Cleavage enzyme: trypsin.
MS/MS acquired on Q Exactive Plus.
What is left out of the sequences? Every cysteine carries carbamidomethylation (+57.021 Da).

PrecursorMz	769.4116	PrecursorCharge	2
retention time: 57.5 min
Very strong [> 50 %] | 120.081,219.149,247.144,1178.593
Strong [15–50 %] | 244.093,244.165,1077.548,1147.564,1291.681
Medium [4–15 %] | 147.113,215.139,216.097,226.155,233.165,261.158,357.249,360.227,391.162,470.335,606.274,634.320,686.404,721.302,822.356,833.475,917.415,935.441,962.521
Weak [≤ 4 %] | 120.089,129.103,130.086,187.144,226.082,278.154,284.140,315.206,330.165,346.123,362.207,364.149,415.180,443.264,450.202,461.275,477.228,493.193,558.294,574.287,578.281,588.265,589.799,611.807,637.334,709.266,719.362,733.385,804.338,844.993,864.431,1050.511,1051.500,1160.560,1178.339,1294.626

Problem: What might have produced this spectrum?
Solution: VFITDEFTDLLPK
Estimated probability: 99%

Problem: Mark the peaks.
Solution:
120.081  imm(F)
129.103  y1-H2O
130.086  y1-NH3
147.113  y1
187.144  IT-CO internal
215.139  IT internal
219.149  a2
226.155  y2-H2O
233.165  FI-CO internal
244.165  y2
247.144  b2
261.158  FI internal
330.165  ITD internal
346.123  TDE internal
357.249  y3
360.227  b3
362.207  FIT internal
364.149  FTD internal
443.264  b4-H2O
461.275  b4
470.335  y4
493.193  TDEF internal
558.294  b5-H2O
589.799  y10^2
637.334  y11-H2O^2
686.404  y6
833.475  y7
935.441  b8-H2O
962.521  y8
1077.548  y9
1178.593  y10
1291.681  y11